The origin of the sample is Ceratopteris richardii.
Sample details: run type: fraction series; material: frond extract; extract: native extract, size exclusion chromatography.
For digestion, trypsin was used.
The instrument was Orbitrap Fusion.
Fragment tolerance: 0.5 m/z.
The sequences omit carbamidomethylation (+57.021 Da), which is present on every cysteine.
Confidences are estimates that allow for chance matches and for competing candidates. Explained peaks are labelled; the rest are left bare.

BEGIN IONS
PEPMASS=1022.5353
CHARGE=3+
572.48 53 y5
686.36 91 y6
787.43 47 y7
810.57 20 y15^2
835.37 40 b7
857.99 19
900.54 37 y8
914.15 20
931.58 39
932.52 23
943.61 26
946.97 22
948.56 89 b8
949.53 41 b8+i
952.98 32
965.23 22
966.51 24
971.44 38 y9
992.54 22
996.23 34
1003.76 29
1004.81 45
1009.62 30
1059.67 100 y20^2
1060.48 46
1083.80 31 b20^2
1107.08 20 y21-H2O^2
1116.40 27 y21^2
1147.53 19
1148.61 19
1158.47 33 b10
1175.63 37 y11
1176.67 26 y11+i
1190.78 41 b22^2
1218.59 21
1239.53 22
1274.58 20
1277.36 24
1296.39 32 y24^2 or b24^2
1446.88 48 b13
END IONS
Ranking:
  TM(+15.99)ILM(+15.99)NVLPLGCAPSFLGFALTNPSLQK (90%)
PTMs: oxidation on M2 and oxidation on M5 | Chemical formula: C138H225N33O39S3 | Calculated mass: 3064.5800 Da | Cleavages seen: 10 of 27 | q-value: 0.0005 | Neutral mass: 3064.584 Da | Order taken from the database: T1-V7, P9-L10, G11-A13, P14-L17, G18-F19, P24-K28